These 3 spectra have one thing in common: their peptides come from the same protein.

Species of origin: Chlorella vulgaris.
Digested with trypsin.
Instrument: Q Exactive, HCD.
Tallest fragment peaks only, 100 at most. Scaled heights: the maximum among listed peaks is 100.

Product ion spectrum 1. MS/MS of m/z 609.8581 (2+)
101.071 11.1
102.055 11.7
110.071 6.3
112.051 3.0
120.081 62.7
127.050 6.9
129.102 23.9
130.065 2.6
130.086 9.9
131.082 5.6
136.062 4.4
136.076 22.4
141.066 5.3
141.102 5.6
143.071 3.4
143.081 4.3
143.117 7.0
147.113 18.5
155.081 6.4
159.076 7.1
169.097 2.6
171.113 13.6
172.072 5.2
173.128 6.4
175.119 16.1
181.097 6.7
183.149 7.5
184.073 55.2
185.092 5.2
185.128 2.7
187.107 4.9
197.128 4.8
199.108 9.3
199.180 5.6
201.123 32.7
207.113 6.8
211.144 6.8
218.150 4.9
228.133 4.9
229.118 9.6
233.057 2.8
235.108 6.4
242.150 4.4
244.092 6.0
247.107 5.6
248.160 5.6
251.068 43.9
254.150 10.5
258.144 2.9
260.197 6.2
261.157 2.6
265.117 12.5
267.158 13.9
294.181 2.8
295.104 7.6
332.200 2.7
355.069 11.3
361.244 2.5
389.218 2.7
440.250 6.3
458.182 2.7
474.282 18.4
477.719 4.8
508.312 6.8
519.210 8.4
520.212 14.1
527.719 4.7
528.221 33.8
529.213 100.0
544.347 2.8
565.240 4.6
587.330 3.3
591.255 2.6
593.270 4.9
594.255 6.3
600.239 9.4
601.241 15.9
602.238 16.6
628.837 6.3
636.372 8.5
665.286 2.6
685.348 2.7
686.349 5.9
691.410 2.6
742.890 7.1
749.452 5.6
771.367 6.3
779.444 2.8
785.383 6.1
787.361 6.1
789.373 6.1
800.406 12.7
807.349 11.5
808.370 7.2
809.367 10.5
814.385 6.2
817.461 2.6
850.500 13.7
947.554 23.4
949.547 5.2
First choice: ASLPTIQFLTK 0.99
Peak assignments:
147.113  y1
248.160  y2
361.244  y3
508.312  y4
636.372  y5
749.452  y6
850.500  y7
947.554  y8
474.282  y8++
159.076  b2
129.102  y1-H2O
130.086  y1-NH3
141.066  b2-H2O
254.150  b3-H2O
131.082  a2
101.071  Imm-Q
120.081  Imm-F

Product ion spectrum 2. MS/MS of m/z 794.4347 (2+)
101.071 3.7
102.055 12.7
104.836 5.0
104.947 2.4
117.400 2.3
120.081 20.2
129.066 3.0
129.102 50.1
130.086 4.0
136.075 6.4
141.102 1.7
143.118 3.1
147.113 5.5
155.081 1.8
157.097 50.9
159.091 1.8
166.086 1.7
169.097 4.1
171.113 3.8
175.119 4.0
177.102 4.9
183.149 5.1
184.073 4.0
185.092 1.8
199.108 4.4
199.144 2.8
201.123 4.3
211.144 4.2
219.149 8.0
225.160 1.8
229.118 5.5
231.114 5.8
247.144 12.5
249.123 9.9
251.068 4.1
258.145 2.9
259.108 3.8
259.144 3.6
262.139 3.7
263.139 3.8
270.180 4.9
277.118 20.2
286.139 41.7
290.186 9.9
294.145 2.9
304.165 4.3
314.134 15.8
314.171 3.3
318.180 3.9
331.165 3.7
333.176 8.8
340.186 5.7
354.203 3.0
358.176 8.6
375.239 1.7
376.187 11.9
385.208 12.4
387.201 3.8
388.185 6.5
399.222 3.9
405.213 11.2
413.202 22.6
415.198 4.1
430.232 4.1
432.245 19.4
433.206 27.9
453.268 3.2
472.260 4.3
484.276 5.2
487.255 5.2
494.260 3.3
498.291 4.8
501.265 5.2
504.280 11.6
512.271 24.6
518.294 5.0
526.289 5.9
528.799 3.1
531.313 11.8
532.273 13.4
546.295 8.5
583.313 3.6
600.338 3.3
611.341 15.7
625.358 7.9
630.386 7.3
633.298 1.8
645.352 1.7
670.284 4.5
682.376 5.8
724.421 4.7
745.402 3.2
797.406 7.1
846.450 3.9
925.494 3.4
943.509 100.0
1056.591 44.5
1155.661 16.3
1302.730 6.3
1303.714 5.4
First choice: GVEFVLPTDVVVADK 0.99
Peak assignments:
147.113  y1
262.139  y2
333.176  y3
432.245  y4
531.313  y5
630.386  y6
745.402  y7
846.450  y8
943.509  y9
472.260  y9++
1056.591  y10
528.799  y10++
1155.661  y11
1302.730  y12
157.097  b2
286.139  b3
433.206  b4
532.273  b5
130.086  y1-NH3
925.494  y9-H2O
415.198  b4-H2O
129.102  a2
258.145  a3
405.213  a4
504.280  a5
143.118  int(VA-CO)
171.113  int(VA)
183.149  int(LP-CO)
199.108  int(PT)
199.144  int(VV)
201.123  int(VE-CO)
211.144  int(LP)
219.149  int(FV-CO)
229.118  int(VE)
247.144  int(FV)
249.123  int(EF-CO)
259.108  int(EF-H2O)
270.180  int(VVA)
277.118  int(EF)
314.134  int(PTD)
314.171  int(DVV)
358.176  int(VEF-H2O)
376.187  int(VEF)
385.208  int(VVAD)
413.202  int(PTDV)
512.271  int(PTDVV)
611.341  int(PTDVVV)
102.055  Imm-E
120.081  Imm-F

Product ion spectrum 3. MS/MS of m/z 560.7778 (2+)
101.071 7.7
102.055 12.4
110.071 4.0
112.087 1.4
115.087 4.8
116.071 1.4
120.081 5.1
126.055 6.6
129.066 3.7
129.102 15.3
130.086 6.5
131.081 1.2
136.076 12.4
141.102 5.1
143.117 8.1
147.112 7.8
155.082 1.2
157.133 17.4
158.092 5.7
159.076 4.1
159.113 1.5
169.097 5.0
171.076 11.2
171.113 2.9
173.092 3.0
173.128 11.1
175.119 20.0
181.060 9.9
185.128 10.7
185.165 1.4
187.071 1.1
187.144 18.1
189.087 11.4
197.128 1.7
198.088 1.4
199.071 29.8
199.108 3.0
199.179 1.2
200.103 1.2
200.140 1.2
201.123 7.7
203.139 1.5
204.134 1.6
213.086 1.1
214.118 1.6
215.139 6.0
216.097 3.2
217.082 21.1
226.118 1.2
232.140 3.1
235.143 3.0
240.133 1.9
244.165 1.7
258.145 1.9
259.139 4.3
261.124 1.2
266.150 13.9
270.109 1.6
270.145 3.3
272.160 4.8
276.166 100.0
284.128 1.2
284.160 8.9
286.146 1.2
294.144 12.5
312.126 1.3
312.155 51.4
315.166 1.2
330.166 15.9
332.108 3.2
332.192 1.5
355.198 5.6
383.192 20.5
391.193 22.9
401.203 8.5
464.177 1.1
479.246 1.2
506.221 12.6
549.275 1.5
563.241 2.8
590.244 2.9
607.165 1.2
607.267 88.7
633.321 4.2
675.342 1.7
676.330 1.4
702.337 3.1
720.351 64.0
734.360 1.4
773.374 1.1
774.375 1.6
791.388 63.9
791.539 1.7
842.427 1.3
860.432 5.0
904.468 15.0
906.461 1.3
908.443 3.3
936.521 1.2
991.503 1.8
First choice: ESLAITDDTR 0.99
Peak assignments:
175.119  y1
276.166  y2
391.193  y3
506.221  y4
607.267  y5
720.351  y6
791.388  y7
904.468  y8
991.503  y9
217.082  b2
330.166  b3
401.203  b4
158.092  y1-NH3
259.139  y2-NH3
590.244  y5-NH3
702.337  y6-H2O
773.374  y7-H2O
199.071  b2-H2O
312.155  b3-H2O
383.192  b4-H2O
102.055  a1
189.087  a2
157.133  int(LA-CO)
173.128  int(SL-CO)
185.128  int(LA)
187.144  int(IT-CO)
197.128  int(IT-H2O)
201.123  int(SL)
215.139  int(IT)
272.160  int(SLA)
332.108  int(TDD)
112.087  Imm-R-NH3

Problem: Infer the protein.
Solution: Phosphoglycerate kinase (D9Q98_003225, A0A9D4TS37).

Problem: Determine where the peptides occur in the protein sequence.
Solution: ESLAITDDTR (32-41), ASLPTIQFLTK (44-54), GVEFVLPTDVVVADK (263-277).

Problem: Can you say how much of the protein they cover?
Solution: The protein has 403 residues and they cover 36 of them (9%).